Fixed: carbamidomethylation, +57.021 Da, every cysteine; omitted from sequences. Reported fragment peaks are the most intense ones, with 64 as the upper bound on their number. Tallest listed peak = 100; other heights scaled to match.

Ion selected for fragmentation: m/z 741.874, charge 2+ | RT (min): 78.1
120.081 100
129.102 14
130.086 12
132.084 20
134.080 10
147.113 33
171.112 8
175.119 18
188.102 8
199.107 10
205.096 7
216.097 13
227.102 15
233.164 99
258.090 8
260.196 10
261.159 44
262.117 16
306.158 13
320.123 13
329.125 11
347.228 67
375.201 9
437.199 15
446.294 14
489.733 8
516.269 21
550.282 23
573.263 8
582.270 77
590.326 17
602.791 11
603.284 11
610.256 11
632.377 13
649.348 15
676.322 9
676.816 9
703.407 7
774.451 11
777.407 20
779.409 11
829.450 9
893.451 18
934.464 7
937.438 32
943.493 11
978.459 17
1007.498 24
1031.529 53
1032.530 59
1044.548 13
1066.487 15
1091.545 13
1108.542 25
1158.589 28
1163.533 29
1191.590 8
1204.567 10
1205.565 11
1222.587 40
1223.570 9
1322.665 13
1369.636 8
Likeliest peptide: IFNTNNM[Oxidation]WVSLK, secure, 99%
Molecular formula: C67H103N17O19S
Theoretical neutral mass: 1481.7337 Da
Matched intensity: 53%
Bonds covered: 10 of 11
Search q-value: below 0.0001
From protein: UTP--glucose-1-phosphate uridylyltransferase (AXG93_267s1180, A0A176VMI2)
Protein positions: 296-307
Taxon: Marchantia polymorpha
Neutral mass: 1481.733 Da
Explained peaks: 120.08 (imm F), 129.10 (y1-H2O), 130.09 (y1-NH3), 147.11 (y1), 188.10 (int(NT-CO)), 216.10 (int(NT)), 233.16 (a2), 260.20 (y2), 261.16 (b2), 262.12 (int(FN)), 347.23 (y3), 375.20 (b3), 446.29 (y4), 573.26 (b5-NH3), 602.79 (y10-H2O++), 603.28 (y10-NH3++), 632.38 (y5), 676.32 (y11-H2O++), 676.82 (y11-NH3++), 779.41 (y6), 829.45 (y7-CH4SO), 893.45 (y7), 943.49 (y8-CH4SO), 1007.50 (y8), 1044.55 (y9-CH4SO), 1108.54 (y9), 1158.59 (y10-CH4SO), 1204.57 (y10-H2O), 1205.57 (y10-NH3), 1222.59 (y10)

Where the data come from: Organism of origin: Marchantia polymorpha. Sample details: run type: fraction series; material: thallus with rhizoids; pooled conditions: Tak-1, Tak-2, Mpfer-1, Mpmri-1; extract: strong cation exchange fractionation; fraction: SCX fraction 8. Peptides were produced with trypsin as the protease. Instrument = Q Exactive Plus; fragmentation = HCD.